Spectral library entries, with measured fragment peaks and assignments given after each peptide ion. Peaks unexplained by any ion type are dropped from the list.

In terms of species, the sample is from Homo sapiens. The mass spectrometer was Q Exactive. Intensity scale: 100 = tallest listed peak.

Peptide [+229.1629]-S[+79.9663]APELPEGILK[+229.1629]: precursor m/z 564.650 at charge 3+
102.06 6 immonium E
141.10 1 internal-AP-CO
143.12 15 internal-GI-CO
169.10 1 internal-AP
171.11 2 internal-GI
183.15 2 internal-LP-CO
187.07 1 internal-EG
199.11 45 internal-PE-CO
199.18 2 internal-IL-CO
211.14 3 internal-LP
227.10 66 internal-PE
227.18 1 internal-IL
230.17 54 whole tag
266.11 2 internal-PEG-H2O
284.12 61 internal-PEG
359.25 2 y1-NH3+
370.23 34 b2-H3PO4+
376.28 100 y1+
397.17 12 b1+
397.21 8 internal-LPEG
450.20 1 b2-H2O+
468.21 9 b2+
489.36 100 y2+
596.32 17 b4-H3PO4+
602.44 9 y3+
659.47 35 y4+
666.31 2 a4+
694.30 27 b4+
709.41 15 b5-H3PO4+
770.50 5 y5-H2O+
779.39 10 a5+
788.51 10 y5+
789.37 2 b5-H2O+
807.39 34 b5+
885.56 4 y6+
Confidence: 0.99